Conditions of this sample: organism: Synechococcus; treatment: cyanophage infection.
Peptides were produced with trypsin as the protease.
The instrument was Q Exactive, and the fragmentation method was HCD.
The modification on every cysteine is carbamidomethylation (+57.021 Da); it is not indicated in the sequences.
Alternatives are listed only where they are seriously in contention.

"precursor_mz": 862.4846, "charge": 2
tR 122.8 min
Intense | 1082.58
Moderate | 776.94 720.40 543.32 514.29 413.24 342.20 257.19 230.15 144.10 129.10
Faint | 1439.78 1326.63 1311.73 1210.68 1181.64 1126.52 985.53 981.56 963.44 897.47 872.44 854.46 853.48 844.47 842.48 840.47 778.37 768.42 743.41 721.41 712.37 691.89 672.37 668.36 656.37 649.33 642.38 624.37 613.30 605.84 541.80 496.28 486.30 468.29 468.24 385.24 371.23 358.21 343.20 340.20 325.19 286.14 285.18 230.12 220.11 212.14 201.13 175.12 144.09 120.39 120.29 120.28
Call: no peptide assigned
Observed mass: 1722.955 Da